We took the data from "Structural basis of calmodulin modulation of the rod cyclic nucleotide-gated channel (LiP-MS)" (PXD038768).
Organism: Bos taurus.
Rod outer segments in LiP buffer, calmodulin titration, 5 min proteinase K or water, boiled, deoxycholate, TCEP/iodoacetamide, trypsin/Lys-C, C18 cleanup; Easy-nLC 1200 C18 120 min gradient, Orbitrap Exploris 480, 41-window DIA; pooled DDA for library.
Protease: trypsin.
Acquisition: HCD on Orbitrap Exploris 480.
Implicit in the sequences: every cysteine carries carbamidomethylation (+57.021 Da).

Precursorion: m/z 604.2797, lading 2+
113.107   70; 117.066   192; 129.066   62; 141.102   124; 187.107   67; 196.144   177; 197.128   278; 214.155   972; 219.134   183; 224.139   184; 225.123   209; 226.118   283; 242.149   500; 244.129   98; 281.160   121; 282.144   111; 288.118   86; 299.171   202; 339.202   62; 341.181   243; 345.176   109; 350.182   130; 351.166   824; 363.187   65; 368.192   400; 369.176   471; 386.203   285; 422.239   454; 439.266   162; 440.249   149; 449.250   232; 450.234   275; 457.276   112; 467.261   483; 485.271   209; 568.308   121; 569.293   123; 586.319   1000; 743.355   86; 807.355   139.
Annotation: {"y7": 807.36, "b3 +ADT": 288.12, "y5-CH4SO": 485.27, "y7-CH4SO": 743.36}
Leading candidate: ADTIEEGTM[Oxidation]PK - 30%